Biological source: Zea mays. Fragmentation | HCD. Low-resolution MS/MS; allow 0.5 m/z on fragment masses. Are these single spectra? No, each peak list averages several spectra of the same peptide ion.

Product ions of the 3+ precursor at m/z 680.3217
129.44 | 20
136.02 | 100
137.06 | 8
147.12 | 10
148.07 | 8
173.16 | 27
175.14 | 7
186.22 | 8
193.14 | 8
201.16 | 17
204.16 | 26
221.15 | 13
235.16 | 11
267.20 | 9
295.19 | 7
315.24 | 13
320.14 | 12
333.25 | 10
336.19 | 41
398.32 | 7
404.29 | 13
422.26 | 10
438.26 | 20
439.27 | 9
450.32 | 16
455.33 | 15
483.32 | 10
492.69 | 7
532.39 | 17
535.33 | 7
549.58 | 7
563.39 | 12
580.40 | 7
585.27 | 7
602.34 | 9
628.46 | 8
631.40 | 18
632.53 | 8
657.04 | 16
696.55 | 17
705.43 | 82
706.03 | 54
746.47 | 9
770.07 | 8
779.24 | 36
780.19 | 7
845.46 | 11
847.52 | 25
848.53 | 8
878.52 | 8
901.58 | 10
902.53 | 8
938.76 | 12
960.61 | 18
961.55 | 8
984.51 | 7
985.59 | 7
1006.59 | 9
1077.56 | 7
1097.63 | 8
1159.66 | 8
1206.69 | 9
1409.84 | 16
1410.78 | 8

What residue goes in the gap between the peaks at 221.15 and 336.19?
Observed 115.04, residue mass 115.03, matched to aspartate (D).

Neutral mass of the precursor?
The expression (m/z − 1.00728) × 3 evaluates to 2037.943 Da.

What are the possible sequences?
1. YGDFFPGTGHITDVGAAEGK (firm)

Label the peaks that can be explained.
y1 +K 147.12; y2 +G 204.16; y3 +E 333.25; y4 +A 404.29; y6 +GA 532.39; y7 +V 631.40; y8 +D 746.47; y9 +T 847.52; y10 +I 960.61; y11 +H 1097.63; y11^2+ 549.58; y13^2+ +TG 628.46; y14^2+ +G 657.04; y14^3+ 438.26; y15 +P 1409.84; y15^2+ 705.43; y16^2+ +F 779.24; y19^2+ +GDF 938.76; b2 +YG 221.15; b3 +D 336.19; b4 +F 483.32; y2-18 186.22; y3-18 315.24; y16-18^2+ 770.07; a2 193.14; a5 602.34; Imm-Y 136.02; y7 isotope 632.53; y9 isotope 848.53; y10 isotope 961.55; y15 isotope 1410.78

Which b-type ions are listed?
b2, b3 and b4.

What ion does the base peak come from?
It is Imm-Y at m/z 136.02: the immonium ion of tyrosine.

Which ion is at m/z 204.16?
The peak at m/z 204.16 is the ion y2, which here means the last 2 residues (GK), charge 1+.